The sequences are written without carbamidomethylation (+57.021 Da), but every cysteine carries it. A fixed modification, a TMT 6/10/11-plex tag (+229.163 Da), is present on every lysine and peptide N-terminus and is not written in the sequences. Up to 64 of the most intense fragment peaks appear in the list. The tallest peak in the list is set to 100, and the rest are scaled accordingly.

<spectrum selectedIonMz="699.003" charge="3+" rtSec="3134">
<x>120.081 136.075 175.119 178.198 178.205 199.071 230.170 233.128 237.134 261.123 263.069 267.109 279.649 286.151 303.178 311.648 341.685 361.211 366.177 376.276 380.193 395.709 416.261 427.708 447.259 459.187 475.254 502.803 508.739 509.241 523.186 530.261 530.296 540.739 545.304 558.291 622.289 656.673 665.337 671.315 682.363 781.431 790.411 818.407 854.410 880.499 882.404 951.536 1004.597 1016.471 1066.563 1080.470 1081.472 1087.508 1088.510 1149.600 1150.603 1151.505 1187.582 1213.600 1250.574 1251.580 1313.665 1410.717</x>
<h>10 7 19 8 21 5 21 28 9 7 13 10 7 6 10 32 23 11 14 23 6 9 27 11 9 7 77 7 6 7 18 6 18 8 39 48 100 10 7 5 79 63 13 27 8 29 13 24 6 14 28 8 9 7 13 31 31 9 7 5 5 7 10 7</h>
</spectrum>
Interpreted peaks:
m/z 175.119: y1 +R
m/z 303.178: y2 +Q
m/z 416.261: y3 +I
m/z 545.304: y4 +E
m/z 682.363: y5 +H
m/z 341.685: y5 2+
m/z 781.431: y6 +V
m/z 880.499: y7 +V
m/z 951.536: y8 +A
m/z 1066.563: y9 +D
m/z 1213.600: y10 +M[+15.9949]
m/z 361.211: b1 +M
m/z 475.254: b2 +N
m/z 622.289: b3 +M[+15.9949]
m/z 882.404: b5 +PY
m/z 286.151: y2-NH3
m/z 665.337: y5-NH3
m/z 1149.600: y10-CH4SO
m/z 558.291: b3-CH4SO
m/z 818.407: b5-CH4SO
m/z 1080.470: b7-CH4SO
m/z 1151.505: b8-CH4SO
m/z 1250.574: b9-CH4SO
m/z 447.259: a2
m/z 854.410: a5
m/z 233.128: int(PY-CO)
m/z 237.134: int(VH)
m/z 261.123: int(PY)
m/z 263.069: int(M[+15.9949]D)
m/z 267.109: int(HE)
m/z 366.177: int(VHE)
m/z 380.193: int(HEI)
m/z 523.186: int(PYM[+15.9949]D)
m/z 136.075: immonium Y
m/z 230.170: tag ion
m/z 1081.472: b7-CH4SO 13C
m/z 1150.603: y10-CH4SO 13C
m/z 1251.580: b9-CH4SO 13C
Suggested sequence: MNM[+15.9949]PYM[+15.9949]DAVVHEIQR, 99%
Monoisotopic mass: 2093.9899 Da
Bond coverage: 13 of 14
Taxon: Mus musculus
Precursor neutral mass: 2093.987 Da
Order not fixed by the main ion series: P4-Y5

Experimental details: organism=Mus musculus. The proteins underwent trypsin digestion. MS2 spectra: HCD, acquired on Orbitrap Fusion Lumos.